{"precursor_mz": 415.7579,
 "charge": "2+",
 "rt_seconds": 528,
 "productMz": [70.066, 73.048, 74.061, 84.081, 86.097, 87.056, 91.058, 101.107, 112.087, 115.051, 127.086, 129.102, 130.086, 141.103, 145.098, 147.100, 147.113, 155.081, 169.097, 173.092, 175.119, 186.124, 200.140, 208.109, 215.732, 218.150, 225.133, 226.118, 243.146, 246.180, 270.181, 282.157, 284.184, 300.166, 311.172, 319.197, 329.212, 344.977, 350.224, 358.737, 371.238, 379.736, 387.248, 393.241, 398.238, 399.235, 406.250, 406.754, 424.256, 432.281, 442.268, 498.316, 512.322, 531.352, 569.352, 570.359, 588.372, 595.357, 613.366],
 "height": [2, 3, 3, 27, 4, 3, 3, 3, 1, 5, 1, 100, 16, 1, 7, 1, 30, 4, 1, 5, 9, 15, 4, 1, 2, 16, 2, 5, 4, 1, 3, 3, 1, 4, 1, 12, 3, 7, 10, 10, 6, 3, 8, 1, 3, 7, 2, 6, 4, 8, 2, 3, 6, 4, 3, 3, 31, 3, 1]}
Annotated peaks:
  129.102 y1-H2O
  588.372 y6
  147.113 y1
  84.081 K-NH3 immonium
  218.150 y2
  130.086 y1-NH3
  186.124 GK internal
  319.197 y3
  350.224 y7-NH3^2
  358.737 y7^2
  387.248 y8^2
  432.281 y4
  399.235 b5
  145.098 TA-CO internal
  406.754 prec-H2O^2
  371.238 a5
  512.322 b6
  173.092 TA internal
  226.118 b3-NH3
  115.051 b2
  86.097 L/I immonium
  300.166 b4
  200.140 y2-H2O
  243.146 b3
  531.352 y5
  155.081 TA-H2O internal
  570.359 y6-H2O
  595.357 b7-H2O
  270.181 GVL internal
  282.157 b4-H2O
  74.061 T immonium
  101.107 K immonium
  87.056 a2
  225.133 b3-H2O
  613.366 b7
ID: GGKGVLTAK 99%
Modified residues: none
Backbone bonds with an ion: 8 of 8
Organism: Frankia alni
Order not fixed by the main ion series: none

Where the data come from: The biological material was derived from Frankia alni ACN14a. Sample conditions: strain: ACN14a. The proteins were cleaved with trypsin. Acquisition instrument: Q Exactive.